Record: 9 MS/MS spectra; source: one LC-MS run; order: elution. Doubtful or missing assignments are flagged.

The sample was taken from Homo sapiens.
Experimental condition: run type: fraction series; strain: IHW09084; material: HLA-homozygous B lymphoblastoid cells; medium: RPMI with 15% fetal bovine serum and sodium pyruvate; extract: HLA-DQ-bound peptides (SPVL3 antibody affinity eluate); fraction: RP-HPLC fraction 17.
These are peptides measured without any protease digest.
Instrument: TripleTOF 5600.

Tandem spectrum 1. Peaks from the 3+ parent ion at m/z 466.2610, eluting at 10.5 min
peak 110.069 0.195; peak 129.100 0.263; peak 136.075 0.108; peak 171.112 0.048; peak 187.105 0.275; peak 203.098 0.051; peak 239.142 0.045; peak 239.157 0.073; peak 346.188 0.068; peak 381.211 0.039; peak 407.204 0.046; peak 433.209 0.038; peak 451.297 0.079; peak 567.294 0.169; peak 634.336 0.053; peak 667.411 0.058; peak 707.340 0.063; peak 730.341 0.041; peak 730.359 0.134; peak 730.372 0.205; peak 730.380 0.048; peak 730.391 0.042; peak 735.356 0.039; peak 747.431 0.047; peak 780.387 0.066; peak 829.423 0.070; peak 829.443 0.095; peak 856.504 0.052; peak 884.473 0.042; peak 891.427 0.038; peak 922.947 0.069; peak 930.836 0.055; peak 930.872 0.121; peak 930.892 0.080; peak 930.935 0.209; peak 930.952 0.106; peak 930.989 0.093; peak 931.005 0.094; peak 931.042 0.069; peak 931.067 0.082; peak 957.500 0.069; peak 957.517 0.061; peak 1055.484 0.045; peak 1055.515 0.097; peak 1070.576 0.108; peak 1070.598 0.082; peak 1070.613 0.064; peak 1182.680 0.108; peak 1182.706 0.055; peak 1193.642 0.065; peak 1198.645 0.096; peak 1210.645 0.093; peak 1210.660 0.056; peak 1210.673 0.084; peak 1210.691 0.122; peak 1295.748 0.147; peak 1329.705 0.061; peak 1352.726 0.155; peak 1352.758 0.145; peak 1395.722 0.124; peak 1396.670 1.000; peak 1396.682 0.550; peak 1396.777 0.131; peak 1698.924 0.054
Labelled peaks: {"187.105": "y2 +PA", "567.294": "y5 +SRH", "730.359": "y6 +Y", "829.423": "y7 +V", "957.500": "y8 +Q", "1070.576": "y9 +I", "667.411": "b6", "1210.673": "b10", "1193.642": "b10-17", "171.112": "a2", "110.069": "imm. H", "136.075": "imm. Y"}
Best match: TPKIQVYSRHPA (prob. 99%)
Mass error: -0.8 ppm
From protein: Beta-2-microglobulin (B2M, P61769)
Neutral mass: 1395.761 Da
Order taken from the database: T1-K3, S8-H10, P11-A12

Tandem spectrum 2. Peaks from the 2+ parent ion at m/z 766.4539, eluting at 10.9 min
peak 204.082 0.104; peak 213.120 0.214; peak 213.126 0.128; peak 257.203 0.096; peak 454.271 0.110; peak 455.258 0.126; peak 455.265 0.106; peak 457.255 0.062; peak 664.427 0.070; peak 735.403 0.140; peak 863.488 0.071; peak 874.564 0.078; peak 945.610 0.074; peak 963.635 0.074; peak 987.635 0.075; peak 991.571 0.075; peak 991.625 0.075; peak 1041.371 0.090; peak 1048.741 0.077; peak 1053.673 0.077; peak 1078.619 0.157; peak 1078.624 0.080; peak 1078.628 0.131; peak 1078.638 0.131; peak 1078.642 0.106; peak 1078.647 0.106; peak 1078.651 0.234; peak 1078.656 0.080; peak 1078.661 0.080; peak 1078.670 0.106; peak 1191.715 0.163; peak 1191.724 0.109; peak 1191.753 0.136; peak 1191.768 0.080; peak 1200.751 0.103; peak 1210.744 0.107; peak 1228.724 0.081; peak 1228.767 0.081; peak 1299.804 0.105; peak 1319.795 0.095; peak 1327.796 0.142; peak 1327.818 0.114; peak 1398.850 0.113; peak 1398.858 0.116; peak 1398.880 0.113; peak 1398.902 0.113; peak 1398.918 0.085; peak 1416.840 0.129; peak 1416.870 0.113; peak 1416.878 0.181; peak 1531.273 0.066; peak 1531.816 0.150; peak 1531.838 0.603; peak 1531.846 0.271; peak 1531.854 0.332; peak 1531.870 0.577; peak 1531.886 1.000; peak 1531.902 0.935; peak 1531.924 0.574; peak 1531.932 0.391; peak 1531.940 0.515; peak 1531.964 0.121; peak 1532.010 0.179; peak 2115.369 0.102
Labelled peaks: {"735.403": "y6", "991.625": "y8 +KK", "1078.638": "y9 +S", "1191.724": "y10 +I", "1319.795": "y11 +Q", "213.126": "b2 +(+42.01)-AV", "454.271": "b4 +QI", "1228.767": "b10", "1327.818": "b11 +V", "664.427": "b11^2", "1398.858": "b12 +A", "1210.744": "b10-18", "1531.902": "precursor"}
Best match: (+42.01)-AVQISKKRKFVAD (prob. 90%)
Mass error: +3.3 ppm
From protein: Small ribosomal subunit protein uS3 (RPS3, P23396)
Neutral mass: 1530.893 Da
Order taken from the database: A1-V2, R8-F10

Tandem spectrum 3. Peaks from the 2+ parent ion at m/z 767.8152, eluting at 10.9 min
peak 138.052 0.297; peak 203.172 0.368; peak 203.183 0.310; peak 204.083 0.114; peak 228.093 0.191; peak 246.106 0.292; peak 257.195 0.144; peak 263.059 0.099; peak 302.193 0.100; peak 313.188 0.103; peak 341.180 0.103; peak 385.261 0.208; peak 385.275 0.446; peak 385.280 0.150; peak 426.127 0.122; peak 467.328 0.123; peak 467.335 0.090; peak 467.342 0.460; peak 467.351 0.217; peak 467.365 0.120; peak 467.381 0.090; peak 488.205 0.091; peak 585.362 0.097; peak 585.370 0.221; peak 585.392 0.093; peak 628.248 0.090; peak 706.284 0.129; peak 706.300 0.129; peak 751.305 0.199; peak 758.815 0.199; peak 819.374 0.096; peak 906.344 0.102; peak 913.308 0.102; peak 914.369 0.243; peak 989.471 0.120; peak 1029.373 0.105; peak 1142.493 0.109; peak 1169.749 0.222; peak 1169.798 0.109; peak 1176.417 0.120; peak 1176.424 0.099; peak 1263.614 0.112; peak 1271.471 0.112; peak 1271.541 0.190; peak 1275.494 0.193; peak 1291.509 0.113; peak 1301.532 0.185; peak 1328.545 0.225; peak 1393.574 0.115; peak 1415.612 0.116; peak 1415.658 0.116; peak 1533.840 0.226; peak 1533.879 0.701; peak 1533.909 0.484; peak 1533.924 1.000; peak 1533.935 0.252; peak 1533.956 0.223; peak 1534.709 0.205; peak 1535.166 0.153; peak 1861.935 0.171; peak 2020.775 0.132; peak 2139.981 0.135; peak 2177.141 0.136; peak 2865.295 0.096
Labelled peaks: {"751.305": "y7", "914.369": "y8 +Y", "1176.424": "y10 +M(+15.99)D", "246.106": "b3 +SGT", "228.093": "b3-18", "341.180": "b4-18", "488.205": "b5-18", "706.284": "b13-18^2", "758.815": "precursor-18^2"}
Best match: SGTLM(+15.99)DYKDDEGTS (prob. 90%)
Mass error: +1.1 ppm
From protein: Tyrosine-protein kinase JAK1 (JAK1, P23458)
Neutral mass: 1533.616 Da
Order taken from the database: S1-T3, M5-D6, K8-S14

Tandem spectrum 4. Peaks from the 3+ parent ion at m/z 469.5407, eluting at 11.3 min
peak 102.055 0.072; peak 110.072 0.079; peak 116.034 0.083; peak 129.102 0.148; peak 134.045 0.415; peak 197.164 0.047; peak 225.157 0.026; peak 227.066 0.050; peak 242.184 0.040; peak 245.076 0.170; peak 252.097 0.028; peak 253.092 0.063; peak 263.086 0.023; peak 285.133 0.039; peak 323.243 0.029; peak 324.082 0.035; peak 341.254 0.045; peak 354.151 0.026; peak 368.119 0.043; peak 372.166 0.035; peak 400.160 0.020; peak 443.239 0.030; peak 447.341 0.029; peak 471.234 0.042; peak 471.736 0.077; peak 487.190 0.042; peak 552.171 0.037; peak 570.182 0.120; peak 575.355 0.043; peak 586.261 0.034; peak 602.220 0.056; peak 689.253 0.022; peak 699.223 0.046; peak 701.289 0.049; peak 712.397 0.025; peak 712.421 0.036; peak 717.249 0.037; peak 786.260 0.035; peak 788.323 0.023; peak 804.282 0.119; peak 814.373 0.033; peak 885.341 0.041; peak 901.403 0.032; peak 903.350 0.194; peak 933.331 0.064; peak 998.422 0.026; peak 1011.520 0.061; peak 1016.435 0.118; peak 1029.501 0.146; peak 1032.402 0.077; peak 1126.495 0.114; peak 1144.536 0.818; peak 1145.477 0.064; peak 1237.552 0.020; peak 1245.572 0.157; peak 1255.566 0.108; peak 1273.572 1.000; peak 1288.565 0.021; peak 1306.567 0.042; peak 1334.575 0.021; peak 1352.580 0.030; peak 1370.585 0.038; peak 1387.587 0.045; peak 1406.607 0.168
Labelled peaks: {"134.045": "y1 +D", "263.086": "y2 +E", "242.184": "b2 +KL", "341.254": "b3 +V", "575.355": "b5 +SF", "712.421": "b6 +H", "471.736": "b8^2 +DD", "1029.501": "b9 +S", "1144.536": "b10 +D", "1273.572": "b11 +E", "116.034": "y1-18", "245.076": "y2-18", "225.157": "b2-17", "323.243": "b3-18", "1126.495": "b10-18", "1255.566": "b11-18", "1245.572": "a11", "1406.607": "precursor", "253.092": "internal HD", "285.133": "internal FH", "368.119": "internal HDD", "372.166": "internal SFH", "400.160": "internal FHD", "471.234": "internal VSFH", "487.190": "internal SFHD", "102.055": "imm. E", "110.072": "imm. H"}
Best match: KLVSFHDDSDED (prob. 98%)
Mass error: +0.4 ppm
From protein: Cation-independent mannose-6-phosphate receptor (IGF2R, P11717)
Neutral mass: 1405.600 Da
Order taken from the database: K1-L2, S4-F5

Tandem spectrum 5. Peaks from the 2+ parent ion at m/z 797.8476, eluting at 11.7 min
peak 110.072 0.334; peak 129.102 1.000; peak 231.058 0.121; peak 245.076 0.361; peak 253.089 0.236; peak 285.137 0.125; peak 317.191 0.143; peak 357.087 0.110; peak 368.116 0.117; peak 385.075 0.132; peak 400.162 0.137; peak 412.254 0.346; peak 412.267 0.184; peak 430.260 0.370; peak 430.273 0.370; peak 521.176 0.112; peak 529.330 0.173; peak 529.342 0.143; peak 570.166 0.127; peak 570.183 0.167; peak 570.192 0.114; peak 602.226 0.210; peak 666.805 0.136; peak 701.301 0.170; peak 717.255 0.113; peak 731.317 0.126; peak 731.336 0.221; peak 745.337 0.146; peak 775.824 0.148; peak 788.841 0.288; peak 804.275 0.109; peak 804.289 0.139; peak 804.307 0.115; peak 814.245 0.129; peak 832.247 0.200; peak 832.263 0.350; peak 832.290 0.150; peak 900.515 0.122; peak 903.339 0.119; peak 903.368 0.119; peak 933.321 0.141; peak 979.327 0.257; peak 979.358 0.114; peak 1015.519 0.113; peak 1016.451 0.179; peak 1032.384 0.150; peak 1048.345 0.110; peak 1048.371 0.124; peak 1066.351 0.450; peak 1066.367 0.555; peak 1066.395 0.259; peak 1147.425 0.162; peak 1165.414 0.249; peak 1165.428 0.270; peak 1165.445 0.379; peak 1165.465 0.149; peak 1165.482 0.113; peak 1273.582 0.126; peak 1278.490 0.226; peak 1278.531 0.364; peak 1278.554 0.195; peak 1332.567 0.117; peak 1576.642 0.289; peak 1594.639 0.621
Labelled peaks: {"832.263": "y7", "979.327": "y8 +F", "1066.367": "y9 +S", "1165.428": "y10 +V", "1278.531": "y11 +L", "430.260": "b4", "529.330": "b5 +V", "1015.519": "b9", "666.805": "b12^2 +DSD", "731.336": "b13^2 +E", "245.076": "y2-18", "814.245": "y7-18", "1048.345": "y9-18", "1147.425": "y10-18", "745.337": "y13-18^2", "412.254": "b4-18", "788.841": "precursor-18^2", "400.162": "internal FHD", "110.072": "imm. H"}
Best match: STKLVSFHDDSDED (prob. 99%)
Mass error: +0.7 ppm
From protein: Cation-independent mannose-6-phosphate receptor (IGF2R, P11717)
Neutral mass: 1593.681 Da
Order taken from the database: S1-K3, H8-D9, D10-D12

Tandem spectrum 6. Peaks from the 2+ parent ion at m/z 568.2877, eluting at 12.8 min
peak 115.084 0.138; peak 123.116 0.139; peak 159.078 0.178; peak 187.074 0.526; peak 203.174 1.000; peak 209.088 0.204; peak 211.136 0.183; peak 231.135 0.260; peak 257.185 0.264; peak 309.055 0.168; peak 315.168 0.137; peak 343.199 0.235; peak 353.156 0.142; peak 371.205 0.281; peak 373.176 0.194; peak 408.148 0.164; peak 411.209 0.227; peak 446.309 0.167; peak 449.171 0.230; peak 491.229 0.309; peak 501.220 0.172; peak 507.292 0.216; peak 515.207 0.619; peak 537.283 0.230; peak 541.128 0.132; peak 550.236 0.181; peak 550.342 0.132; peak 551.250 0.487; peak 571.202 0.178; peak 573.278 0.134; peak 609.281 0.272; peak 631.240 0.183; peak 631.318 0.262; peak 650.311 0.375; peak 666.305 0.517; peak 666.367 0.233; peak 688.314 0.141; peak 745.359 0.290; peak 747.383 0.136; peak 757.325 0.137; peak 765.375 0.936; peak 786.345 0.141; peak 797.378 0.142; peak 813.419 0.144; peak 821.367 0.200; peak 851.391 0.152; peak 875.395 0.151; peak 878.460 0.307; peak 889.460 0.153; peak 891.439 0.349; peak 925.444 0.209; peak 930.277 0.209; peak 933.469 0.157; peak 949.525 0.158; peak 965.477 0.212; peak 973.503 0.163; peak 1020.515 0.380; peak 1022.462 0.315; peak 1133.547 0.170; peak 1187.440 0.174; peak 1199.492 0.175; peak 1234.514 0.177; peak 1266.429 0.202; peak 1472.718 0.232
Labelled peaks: {"609.281": "y5", "666.305": "y6 +G", "765.375": "y7 +V", "878.460": "y8 +I", "187.074": "b2 +DA", "933.469": "b9", "1020.515": "b10 +S", "159.078": "a2"}
Best match: DAAIVGYKDSP (prob. 99%)
Mass error: +4.5 ppm
From protein: Profilin-1 (PFN1, P07737)
Neutral mass: 1134.561 Da
Order taken from the database: D1-A2, Y7-D9

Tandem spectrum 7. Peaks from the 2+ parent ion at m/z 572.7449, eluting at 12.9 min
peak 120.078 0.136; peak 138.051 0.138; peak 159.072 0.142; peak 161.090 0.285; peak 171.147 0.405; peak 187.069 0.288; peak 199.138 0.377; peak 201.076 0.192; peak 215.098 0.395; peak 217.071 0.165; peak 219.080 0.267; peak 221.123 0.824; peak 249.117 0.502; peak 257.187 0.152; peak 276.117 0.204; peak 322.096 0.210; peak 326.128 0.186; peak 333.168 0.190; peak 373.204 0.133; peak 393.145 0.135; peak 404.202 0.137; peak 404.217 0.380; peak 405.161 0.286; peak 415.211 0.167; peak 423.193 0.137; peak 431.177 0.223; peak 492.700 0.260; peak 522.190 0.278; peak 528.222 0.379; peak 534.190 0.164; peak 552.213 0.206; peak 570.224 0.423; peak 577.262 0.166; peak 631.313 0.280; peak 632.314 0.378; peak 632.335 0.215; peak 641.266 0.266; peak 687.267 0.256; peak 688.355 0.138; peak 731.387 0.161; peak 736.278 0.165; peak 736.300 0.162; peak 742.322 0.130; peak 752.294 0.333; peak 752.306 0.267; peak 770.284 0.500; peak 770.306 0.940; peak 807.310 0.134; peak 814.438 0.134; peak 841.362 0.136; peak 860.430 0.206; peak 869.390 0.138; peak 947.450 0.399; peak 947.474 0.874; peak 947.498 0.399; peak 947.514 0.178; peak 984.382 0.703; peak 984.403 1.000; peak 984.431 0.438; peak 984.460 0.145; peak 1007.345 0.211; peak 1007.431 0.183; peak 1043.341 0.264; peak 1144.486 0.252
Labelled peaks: no assignments
Best match: no reliable match
Neutral mass: 1143.475 Da

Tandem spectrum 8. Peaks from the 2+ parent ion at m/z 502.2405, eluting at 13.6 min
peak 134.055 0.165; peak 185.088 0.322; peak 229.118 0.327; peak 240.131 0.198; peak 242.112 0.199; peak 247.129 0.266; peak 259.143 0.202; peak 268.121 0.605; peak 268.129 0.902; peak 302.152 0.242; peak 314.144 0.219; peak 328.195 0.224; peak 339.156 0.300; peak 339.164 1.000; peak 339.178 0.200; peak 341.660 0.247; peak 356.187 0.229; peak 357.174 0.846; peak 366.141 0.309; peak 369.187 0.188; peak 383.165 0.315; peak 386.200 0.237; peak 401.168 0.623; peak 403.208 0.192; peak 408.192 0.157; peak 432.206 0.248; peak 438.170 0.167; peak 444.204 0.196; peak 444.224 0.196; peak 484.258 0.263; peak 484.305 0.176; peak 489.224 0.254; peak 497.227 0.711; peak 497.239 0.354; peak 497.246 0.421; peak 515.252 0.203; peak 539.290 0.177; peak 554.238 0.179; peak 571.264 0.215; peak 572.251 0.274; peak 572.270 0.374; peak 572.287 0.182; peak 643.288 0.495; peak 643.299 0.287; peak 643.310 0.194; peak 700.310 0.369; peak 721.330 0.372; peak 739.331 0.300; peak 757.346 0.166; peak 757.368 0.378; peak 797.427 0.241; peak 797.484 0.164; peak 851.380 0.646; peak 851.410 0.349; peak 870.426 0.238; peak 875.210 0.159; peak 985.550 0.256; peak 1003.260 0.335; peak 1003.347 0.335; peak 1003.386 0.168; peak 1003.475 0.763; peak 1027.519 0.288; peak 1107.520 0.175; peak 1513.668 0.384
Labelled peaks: {"247.129": "y2 +ID", "432.206": "y5 +AGG", "489.224": "y6 +G", "357.174": "b4", "444.204": "b5 +S", "515.252": "b6 +A", "572.270": "b7 +G", "643.310": "b8 +A", "757.346": "b10 +GG", "870.426": "b11 +I", "229.118": "y2-18", "268.129": "b3-18", "339.164": "b4-18", "497.239": "b6-18", "739.331": "b10-18"}
Best match: (+42.01)-AATASAGAGGID (prob. 99%)
Mass error: +4.6 ppm
From protein: Mitochondrial 2-oxoglutarate/malate carrier protein (SLC25A11, Q02978)
Neutral mass: 1002.466 Da
Order taken from the database: A1-A4

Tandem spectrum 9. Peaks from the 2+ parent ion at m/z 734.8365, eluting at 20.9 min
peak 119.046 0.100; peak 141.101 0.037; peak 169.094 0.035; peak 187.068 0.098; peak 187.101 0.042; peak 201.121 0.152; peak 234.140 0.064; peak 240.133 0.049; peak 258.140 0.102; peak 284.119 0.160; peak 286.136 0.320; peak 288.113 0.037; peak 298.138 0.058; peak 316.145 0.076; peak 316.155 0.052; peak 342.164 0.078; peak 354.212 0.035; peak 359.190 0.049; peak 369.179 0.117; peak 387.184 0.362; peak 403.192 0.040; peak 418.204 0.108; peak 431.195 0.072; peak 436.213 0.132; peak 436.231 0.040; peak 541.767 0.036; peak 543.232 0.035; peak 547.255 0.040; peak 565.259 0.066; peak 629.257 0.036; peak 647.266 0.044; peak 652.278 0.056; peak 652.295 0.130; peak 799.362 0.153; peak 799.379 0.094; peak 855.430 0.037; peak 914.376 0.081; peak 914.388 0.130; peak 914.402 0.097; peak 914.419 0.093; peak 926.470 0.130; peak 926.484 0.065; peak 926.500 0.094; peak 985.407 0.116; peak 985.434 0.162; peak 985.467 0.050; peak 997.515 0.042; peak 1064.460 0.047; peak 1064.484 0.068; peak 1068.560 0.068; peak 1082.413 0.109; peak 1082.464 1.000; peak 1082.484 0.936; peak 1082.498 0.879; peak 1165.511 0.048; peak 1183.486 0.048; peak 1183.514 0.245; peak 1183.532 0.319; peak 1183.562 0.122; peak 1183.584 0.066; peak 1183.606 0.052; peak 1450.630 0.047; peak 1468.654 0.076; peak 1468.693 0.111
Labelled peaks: no assignments
Best match: unassigned
Neutral mass: 1467.658 Da